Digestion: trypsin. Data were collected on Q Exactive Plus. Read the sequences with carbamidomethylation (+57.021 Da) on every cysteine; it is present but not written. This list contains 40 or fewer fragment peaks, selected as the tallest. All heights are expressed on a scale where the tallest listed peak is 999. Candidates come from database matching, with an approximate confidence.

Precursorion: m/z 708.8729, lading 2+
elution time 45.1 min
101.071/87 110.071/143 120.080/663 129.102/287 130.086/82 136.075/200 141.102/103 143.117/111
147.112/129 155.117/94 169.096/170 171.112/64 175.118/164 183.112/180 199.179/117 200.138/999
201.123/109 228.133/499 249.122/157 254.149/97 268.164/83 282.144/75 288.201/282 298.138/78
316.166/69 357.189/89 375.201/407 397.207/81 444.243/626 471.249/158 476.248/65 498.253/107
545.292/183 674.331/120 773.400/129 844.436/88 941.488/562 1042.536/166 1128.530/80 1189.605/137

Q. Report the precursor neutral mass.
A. Computed: 1415.731 Da. Method: (m/z − 1.00728) × 2.

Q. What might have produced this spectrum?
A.
1. NLFTPAVETPAEK [secure]

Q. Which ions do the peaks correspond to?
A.
147.112  y1
444.243  y4
545.292  y5
674.331  y6
773.400  y7
844.436  y8
941.488  y9
471.249  y9++
1042.536  y10
1189.605  y11
228.133  b2
375.201  b3
476.248  b4
129.102  y1-H2O
130.086  y1-NH3
357.189  b3-H2O
200.138  a2
141.102  internal PA-CO
143.117  internal AV-CO
169.096  internal PA
171.112  internal AV
249.122  internal FT
268.164  internal PAV
298.138  internal PAE
397.207  internal PAVE
498.253  internal PAVET
120.080  immonium F

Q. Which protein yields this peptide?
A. Cathepsin propeptide inhibitor domain-containing protein (PTTT1_LOCUS478, A0A8J9SWT6), residues 132 to 144.